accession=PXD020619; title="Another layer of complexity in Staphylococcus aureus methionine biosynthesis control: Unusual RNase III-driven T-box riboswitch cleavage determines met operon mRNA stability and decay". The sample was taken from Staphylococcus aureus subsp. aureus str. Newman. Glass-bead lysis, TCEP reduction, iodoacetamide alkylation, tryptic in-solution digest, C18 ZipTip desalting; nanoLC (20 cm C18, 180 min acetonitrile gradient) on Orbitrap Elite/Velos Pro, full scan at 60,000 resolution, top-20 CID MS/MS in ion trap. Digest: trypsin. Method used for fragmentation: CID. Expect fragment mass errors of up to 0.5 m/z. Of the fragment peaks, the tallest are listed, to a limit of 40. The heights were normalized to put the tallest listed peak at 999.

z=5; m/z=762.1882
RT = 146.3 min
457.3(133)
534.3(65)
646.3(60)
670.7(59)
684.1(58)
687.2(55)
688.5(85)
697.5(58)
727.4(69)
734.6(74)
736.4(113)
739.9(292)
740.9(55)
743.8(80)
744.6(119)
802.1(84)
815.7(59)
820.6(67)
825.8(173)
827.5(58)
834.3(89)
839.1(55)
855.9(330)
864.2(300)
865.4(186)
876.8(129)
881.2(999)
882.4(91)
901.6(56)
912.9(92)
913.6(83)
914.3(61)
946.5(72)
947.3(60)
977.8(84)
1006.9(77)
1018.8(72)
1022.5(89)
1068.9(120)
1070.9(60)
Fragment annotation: no ion series assigned
Potential peptides: unidentified
Measured neutral mass: 3805.905 Da